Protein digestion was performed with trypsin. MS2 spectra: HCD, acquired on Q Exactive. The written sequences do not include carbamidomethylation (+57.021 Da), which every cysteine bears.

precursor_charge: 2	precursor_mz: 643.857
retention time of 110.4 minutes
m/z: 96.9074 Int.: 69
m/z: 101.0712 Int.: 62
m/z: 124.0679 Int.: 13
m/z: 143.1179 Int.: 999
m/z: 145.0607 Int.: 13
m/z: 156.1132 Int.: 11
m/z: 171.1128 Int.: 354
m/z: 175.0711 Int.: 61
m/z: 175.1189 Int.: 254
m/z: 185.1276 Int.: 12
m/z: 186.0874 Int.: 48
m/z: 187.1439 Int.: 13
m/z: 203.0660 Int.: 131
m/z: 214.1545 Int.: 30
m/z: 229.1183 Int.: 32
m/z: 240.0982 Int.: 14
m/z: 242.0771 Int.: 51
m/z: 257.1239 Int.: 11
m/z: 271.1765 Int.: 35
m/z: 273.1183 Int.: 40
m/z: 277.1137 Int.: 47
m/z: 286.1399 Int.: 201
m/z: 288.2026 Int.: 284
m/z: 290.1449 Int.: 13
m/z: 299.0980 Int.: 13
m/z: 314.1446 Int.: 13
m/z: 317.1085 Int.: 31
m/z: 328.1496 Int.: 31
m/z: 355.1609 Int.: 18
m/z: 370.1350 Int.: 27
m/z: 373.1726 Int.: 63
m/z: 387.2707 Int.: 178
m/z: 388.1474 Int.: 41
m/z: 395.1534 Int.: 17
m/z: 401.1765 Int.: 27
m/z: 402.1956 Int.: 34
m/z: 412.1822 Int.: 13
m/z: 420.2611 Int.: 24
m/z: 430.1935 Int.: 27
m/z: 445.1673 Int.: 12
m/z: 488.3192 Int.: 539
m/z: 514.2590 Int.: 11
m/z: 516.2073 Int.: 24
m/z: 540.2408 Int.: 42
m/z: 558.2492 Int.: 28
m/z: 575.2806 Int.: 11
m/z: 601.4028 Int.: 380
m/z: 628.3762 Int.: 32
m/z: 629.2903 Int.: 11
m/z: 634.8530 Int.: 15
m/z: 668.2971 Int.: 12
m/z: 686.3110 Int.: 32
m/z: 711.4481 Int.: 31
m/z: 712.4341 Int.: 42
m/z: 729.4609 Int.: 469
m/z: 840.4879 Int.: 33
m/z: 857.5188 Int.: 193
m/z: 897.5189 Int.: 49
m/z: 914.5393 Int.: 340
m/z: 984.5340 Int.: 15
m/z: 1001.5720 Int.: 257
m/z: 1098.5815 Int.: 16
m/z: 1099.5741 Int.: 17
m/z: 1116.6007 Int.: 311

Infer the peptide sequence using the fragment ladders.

Taking the precursor at m/z 643.857 with its charge of 2+, we get a neutral mass of 1285.699 Da.

y series (read from the C-terminus; start 19.018, water plus a proton):
y1 175.1189: +156.1011 = R
y2 288.2026: +113.0837 = L/I
y3 387.2707: +99.0681 = V
y4 488.3192: +101.0485 = T
y5 601.4028: +113.0836 = L/I
y6 729.4609: +128.0581 = Q
y7 857.5188: +128.0579 = Q
y8 914.5393: +57.0205 = G
y9 1001.5720: +87.0327 = S
y10 1116.6007: +115.0287 = D
From the final y ion to the full peptide (MH+): 170.11 = perhaps A + V, or G + L/I (order unknown)

b series, N-terminal residue first, counted from a proton (1.007):
b2 171.1128: +170.1055 = perhaps A + V, or G + L/I (order unknown)
b3 286.1399: +115.0271 = D
b4 373.1726: +87.0327 = S
b5 430.1935: +57.0209 = G
b6 558.2492: +128.0557 = Q
b7 686.3110: +128.0618 = Q

So far the sequence reads {170.1055}DSGQQLTVLR, with masses in place of the unread parts. Read L as L or I.

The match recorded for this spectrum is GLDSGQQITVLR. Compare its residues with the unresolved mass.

- GL: calculated 170.106, observed 170.1055
Peptide mass: 1285.699 Da (calculated).

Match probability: 0.99
Marked peaks: 175.1189 y1, 288.2026 y2, 387.2707 y3, 488.3192 y4, 601.4028 y5, 729.4609 y6, 857.5188 y7, 914.5393 y8, 1001.5720 y9, 1116.6007 y10, 171.1128 b2, 286.1399 b3, 373.1726 b4, 430.1935 b5, 558.2492 b6, 686.3110 b7, 271.1765 y2-NH3, 711.4481 y6-H2O, 712.4341 y6-NH3, 840.4879 y7-NH3, 420.2611 y7-H2O^2, 897.5189 y8-NH3, 1098.5815 y10-H2O, 1099.5741 y10-NH3, 355.1609 b4-H2O, 412.1822 b5-H2O, 540.2408 b6-H2O, 668.2971 b7-H2O, 143.1179 a2, 402.1956 a5, 634.8530 prec-H2O^2, 145.0607 internal SG, 175.0711 internal DS-CO, 186.0874 internal GQ, 203.0660 internal DS, 229.1183 internal LD, 257.1239 internal QQ, 273.1183 internal SGQ, 314.1446 internal GQQ, 388.1474 internal DSGQ, 401.1765 internal SGQQ, 101.0712 Q immonium